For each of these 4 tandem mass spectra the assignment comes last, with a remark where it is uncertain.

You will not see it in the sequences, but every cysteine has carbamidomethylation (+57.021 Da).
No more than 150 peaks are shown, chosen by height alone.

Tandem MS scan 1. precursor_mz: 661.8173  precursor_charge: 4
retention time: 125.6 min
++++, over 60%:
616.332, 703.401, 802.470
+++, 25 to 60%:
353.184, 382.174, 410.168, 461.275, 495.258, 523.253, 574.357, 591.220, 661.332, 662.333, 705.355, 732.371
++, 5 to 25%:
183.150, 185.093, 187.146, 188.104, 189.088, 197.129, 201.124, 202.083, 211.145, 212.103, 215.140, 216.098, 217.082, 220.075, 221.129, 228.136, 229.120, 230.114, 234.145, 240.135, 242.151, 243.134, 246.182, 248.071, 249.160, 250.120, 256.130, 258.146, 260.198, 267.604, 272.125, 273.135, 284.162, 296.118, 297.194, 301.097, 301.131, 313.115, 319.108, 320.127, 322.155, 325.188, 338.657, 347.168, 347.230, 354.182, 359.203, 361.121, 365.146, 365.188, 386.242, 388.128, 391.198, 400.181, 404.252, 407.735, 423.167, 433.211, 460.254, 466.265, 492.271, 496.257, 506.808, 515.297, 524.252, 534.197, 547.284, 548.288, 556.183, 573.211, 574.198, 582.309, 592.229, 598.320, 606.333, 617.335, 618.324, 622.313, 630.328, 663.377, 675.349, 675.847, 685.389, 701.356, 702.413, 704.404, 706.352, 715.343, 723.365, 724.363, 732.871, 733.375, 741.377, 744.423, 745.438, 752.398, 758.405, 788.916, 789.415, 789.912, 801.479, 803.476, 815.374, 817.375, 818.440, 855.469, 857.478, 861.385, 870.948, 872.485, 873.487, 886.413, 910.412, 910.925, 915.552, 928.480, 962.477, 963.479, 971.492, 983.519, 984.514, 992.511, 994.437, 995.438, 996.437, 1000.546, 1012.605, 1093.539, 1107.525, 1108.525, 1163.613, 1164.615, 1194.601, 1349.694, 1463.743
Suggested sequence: CSASQGISNYLNWYQQKPDGTVK
Match probability: 99%
Other candidates: none
Cleavage: one end was not made by the enzyme; Order taken from the database: C1-S2, S4-Q5, I7-Y10, P18-D19, V22-K23
Assignments:
246.182 → y2
347.230 → y3
404.252 → y4
616.332 → y6
744.423 → y7
872.485 → y8
1000.546 → y9
1163.613 → y10
582.309 → y10 2+
1349.694 → y11
675.349 → y11 2+
1463.743 → y12
732.371 → y12 2+
788.916 → y13 2+
248.071 → b2
319.108 → b3
534.197 → b5
591.220 → b6
386.242 → y4-H2O
598.320 → y6-H2O
855.469 → y8-NH3
983.519 → y9-NH3
723.365 → y12-H2O 2+
962.477 → y16-NH3 2+
301.097 → b3-H2O
388.128 → b4-H2O
573.211 → b6-H2O
574.198 → b6-NH3
220.075 → a2
240.135 → int(GIS-H2O)
258.146 → int(GIS)
365.146 → int(SNY)
391.198 → int(NYL)
548.288 → int(YQQK)
617.335 → y6 iso1
675.847 → y11 2+ iso1
732.871 → y12 2+ iso1
733.375 → y12 2+ iso2
789.415 → y13 2+ iso1
789.912 → y13 2+ iso2
873.487 → y8 iso1
984.514 → y9-NH3 iso1
1164.615 → y10 iso1

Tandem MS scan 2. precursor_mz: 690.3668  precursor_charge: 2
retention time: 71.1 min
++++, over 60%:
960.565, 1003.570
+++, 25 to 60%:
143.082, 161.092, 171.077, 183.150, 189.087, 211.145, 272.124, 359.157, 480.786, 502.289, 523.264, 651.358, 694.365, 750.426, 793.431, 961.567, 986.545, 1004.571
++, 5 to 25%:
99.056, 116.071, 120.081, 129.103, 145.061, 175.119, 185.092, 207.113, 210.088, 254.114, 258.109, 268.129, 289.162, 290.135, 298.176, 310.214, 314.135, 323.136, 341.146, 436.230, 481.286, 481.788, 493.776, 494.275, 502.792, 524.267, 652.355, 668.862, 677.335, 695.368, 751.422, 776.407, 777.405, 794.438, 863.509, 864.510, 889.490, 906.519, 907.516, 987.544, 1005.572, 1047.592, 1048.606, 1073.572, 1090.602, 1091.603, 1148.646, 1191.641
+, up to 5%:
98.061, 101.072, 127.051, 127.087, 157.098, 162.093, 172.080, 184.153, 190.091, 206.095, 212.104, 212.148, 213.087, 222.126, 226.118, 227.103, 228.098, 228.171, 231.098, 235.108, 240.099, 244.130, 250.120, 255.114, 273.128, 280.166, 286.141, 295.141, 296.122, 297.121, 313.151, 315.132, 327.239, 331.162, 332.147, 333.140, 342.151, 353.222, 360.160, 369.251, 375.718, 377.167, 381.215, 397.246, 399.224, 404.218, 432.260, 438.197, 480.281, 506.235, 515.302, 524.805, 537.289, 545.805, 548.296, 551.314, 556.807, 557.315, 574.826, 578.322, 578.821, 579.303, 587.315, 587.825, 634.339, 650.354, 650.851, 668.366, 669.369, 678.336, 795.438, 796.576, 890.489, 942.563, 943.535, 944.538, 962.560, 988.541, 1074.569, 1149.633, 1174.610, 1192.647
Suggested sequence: none found

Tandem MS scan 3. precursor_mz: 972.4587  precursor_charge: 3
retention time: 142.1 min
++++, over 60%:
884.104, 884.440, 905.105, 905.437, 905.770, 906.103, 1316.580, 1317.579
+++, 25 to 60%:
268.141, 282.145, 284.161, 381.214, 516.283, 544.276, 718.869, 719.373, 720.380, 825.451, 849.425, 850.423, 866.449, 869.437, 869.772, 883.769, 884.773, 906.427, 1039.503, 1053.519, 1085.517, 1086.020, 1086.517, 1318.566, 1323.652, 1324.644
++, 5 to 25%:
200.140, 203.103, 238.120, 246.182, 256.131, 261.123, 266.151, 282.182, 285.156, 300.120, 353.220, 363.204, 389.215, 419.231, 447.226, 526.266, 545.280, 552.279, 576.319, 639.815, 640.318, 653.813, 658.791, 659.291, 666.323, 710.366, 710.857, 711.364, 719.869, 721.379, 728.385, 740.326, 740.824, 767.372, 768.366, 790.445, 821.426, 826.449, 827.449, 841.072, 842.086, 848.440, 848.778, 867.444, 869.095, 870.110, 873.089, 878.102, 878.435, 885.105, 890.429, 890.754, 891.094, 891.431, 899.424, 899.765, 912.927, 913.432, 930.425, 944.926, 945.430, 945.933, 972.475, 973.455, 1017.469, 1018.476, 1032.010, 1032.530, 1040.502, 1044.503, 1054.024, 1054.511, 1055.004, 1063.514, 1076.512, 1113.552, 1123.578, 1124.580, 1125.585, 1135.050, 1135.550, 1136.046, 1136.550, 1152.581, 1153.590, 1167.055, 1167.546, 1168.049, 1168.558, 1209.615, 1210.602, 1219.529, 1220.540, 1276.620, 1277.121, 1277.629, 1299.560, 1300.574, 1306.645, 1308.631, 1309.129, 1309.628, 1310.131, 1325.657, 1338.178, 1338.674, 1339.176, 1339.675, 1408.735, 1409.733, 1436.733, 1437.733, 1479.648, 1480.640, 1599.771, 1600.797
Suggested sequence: no reliable match

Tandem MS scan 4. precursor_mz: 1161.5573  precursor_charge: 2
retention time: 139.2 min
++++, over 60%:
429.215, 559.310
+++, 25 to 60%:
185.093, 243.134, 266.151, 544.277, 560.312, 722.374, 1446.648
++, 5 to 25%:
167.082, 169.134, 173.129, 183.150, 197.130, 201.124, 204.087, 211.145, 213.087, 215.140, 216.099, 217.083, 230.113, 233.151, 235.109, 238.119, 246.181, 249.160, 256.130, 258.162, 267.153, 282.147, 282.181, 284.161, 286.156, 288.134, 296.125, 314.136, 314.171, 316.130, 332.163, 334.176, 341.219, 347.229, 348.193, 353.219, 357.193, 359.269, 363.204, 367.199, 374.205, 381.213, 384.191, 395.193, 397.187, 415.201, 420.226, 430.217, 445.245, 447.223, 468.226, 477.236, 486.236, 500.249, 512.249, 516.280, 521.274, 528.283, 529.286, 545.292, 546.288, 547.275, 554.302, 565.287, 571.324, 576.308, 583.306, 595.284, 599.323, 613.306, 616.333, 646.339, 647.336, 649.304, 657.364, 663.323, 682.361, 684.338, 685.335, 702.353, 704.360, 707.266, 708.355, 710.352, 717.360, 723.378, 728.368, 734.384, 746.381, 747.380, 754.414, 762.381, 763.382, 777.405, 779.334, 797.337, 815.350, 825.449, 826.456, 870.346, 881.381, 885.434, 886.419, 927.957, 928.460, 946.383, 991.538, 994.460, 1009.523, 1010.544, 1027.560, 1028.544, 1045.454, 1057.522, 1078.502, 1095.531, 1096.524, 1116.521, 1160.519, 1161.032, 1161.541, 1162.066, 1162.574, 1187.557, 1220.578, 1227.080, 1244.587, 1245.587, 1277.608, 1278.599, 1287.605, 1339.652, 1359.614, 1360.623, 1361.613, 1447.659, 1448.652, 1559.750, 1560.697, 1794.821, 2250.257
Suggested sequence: LEWVAYISN[Deamidated]GGGSTYYPDTVK picked at isotope +1
Match probability: 90%
Other candidates: none
Order taken from the database: L1-E2, G11-T14, P17-D18, V20-K21
Assignments:
246.181 → y2
347.229 → y3
559.310 → y5
722.374 → y6
885.434 → y7
1187.557 → y11
1244.587 → y12
1359.614 → y13
1446.648 → y14
1559.750 → y15
243.134 → b2
429.215 → b3
528.283 → b4
599.323 → b5
762.381 → b6
704.360 → y6-H2O
1116.521 → b10-H2O
215.140 → a2
571.324 → a5
296.125 → int(PDT-H2O)
314.136 → int(PDT)
334.176 → int(VAY)
348.193 → int(AYI)
357.193 → int(WVA)
397.187 → int(EWV-H2O)
415.201 → int(EWV)
486.236 → int(EWVA)
430.217 → b3 iso1
529.286 → b4 iso1
560.312 → y5 iso1
723.378 → y6 iso1
763.382 → b6 iso1
1245.587 → y12 iso1
1360.623 → y13 iso1
1447.659 → y14 iso1
1448.652 → y14 iso2

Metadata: The proteins were cleaved with trypsin. Instrument = Q Exactive HF; fragmentation = HCD.